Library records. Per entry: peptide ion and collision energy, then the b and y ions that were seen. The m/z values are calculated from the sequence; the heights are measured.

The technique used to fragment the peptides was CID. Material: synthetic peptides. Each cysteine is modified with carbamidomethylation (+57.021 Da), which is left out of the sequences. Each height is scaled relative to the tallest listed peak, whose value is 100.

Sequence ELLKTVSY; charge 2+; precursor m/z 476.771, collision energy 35
182.081 / 54.0% y1
242.660 / 5.0% b4++
243.134 / 6.0% b2
269.113 / 100.0% y2
356.218 / 12.0% b3
368.182 / 5.0% y3
386.234 / 7.0% b7++
412.250 / 1.0% y7++
469.229 / 37.0% y4
597.324 / 41.0% y5
684.429 / 4.0% b6
710.408 / 17.0% y6
771.461 / 14.0% b7

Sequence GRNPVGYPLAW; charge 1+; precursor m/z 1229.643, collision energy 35
389.218 / 3.8% y3
486.271 / 50.0% y4
524.294 / 15.4% b5
581.315 / 26.9% b6
649.334 / 3.8% y5
706.356 / 3.8% y6
744.379 / 46.1% b7
805.424 / 3.8% y7
902.477 / 19.2% y8
954.516 / 23.1% b9
1016.520 / 15.4% y9
1025.553 / 100.0% b10
1172.621 / 7.7% y10

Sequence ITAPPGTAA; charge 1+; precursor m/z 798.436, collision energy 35
416.214 / 4.0% y5
513.267 / 100.0% y6
537.303 / 2.0% b6
584.304 / 19.0% y7
638.351 / 16.0% b7
709.388 / 18.0% b8

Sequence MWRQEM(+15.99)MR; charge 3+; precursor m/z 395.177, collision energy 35
301.647 / 1.0% b4++
318.127 / 4.0% b2
366.168 / 4.0% b5++
433.702 / 24.0% y6++
453.195 / 3.0% y3
526.742 / 100.0% y7++

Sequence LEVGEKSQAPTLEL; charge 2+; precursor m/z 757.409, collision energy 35
243.134 / 11.0% b2
261.145 / 2.0% y2
342.202 / 4.0% b3
374.229 / 3.0% y3
528.266 / 7.0% b5
570.798 / 8.0% b11++
572.329 / 76.0% y5
627.340 / 15.0% b12++
636.346 / 29.0% y12++
643.366 / 24.0% y6
656.361 / 11.0% b6
691.862 / 100.0% b13++
700.867 / 13.0% y13++
743.393 / 2.0% b7
771.425 / 1.0% y7
858.457 / 8.0% y8
871.452 / 25.0% b8
942.489 / 91.0% b9
986.552 / 9.0% y9
1039.542 / 2.0% b10
1115.594 / 3.0% y10
1140.589 / 12.0% b11
1172.616 / 12.0% y11
1253.674 / 25.0% b12
1271.684 / 6.0% y12

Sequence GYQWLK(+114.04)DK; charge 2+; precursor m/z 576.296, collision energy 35
221.092 / 13.0% b2
262.140 / 19.0% y2
349.151 / 23.0% b3
402.224 / 5.0% y5++
445.730 / 8.0% b6++
466.253 / 50.0% y6++
503.243 / 4.0% b7++
504.278 / 63.0% y3
535.230 / 26.0% b4
547.785 / 27.0% y7++
617.362 / 48.0% y4
648.314 / 27.0% b5
803.441 / 100.0% y5
890.452 / 21.0% b6
931.500 / 17.0% y6
1005.479 / 12.0% b7

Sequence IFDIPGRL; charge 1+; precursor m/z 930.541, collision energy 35
376.187 / 1.0% b3
442.277 / 28.0% y4
555.361 / 100.0% y5
670.388 / 3.0% y6
799.446 / 10.0% b7
817.457 / 34.0% y7

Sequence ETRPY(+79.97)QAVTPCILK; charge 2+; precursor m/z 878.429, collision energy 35
260.197 / 1.0% y2
373.281 / 1.0% y3
387.199 / 2.0% b3
484.251 / 1.0% b4
513.226 / 1.0% b8++
612.276 / 1.0% b10++
630.364 / 12.0% y5
685.333 / 1.0% y11++
727.281 / 5.0% b5
731.412 / 10.0% y6
748.834 / 3.0% b12++
763.383 / 5.0% y12++
805.376 / 3.0% b13++
813.907 / 100.0% y13++
830.480 / 4.0% y7
855.340 / 8.0% b6
901.518 / 1.0% y8
1025.445 / 2.0% b8
1029.576 / 3.0% y9
1126.493 / 2.0% b9
1369.659 / 13.0% y11
1496.660 / 1.0% b12
1609.744 / 1.0% b13

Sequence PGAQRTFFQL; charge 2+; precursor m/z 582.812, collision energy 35
226.119 / 2.0% b3
260.160 / 5.0% y2
354.177 / 2.0% b4
379.701 / 2.0% b7++
407.229 / 4.0% y3
453.235 / 9.0% b8++
510.278 / 8.0% b5
517.264 / 100.0% b9++
554.297 / 3.0% y4
611.326 / 4.0% b6
655.345 / 1.0% y5
758.394 / 15.0% b7
811.446 / 4.0% y6
905.463 / 24.0% b8
939.505 / 3.0% y7
1010.542 / 2.0% y8
1033.521 / 2.0% b9
1067.563 / 3.0% y9

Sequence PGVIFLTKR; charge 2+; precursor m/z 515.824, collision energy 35
155.081 / 14.0% b2
175.119 / 13.0% y1
254.150 / 47.0% b3
303.214 / 6.0% y2
332.711 / 2.0% y5++
367.234 / 23.0% b4
389.253 / 5.0% y6++
404.262 / 21.0% y3
428.768 / 3.0% b8++
438.787 / 22.0% y7++
467.298 / 28.0% y8++
627.386 / 10.0% b6
664.414 / 100.0% y5
728.434 / 4.0% b7
777.498 / 66.0% y6
856.529 / 12.0% b8
876.567 / 9.0% y7
933.588 / 12.0% y8

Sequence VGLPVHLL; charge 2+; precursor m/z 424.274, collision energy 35
157.097 / 4.0% b2
245.186 / 2.0% y2
270.181 / 32.0% b3
289.687 / 5.0% y5++
346.229 / 28.0% y6++
358.726 / 5.0% b7++
367.234 / 4.0% b4
382.245 / 3.0% y3
466.302 / 1.0% b5
481.313 / 1.0% y4
578.366 / 100.0% y5
603.361 / 1.0% b6
691.450 / 8.0% y6
716.445 / 2.0% b7
748.472 / 8.0% y7

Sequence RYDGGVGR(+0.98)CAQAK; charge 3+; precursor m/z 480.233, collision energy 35
147.113 / 6.0% y1
218.150 / 13.0% y2
246.614 / 2.0% b4++
289.142 / 11.0% y5++
320.172 / 2.0% b2
324.659 / 19.0% b6++
346.208 / 13.0% y3
353.169 / 11.0% b7++
367.684 / 11.0% y6++
396.195 / 58.0% y7++
417.246 / 27.0% y4
431.712 / 36.0% b8++
435.199 / 4.0% b3
445.729 / 4.0% y8++
474.240 / 36.0% y9++
492.220 / 3.0% b4
502.751 / 16.0% y10++
511.727 / 10.0% b9++
547.246 / 11.0% b10++
549.242 / 39.0% b5
560.264 / 4.0% y11++
577.276 / 90.0% y5
611.275 / 31.0% b11++
646.794 / 37.0% b12++
648.310 / 100.0% b6
705.331 / 21.0% b7
734.361 / 6.0% y6
791.383 / 13.0% y7
862.417 / 3.0% b8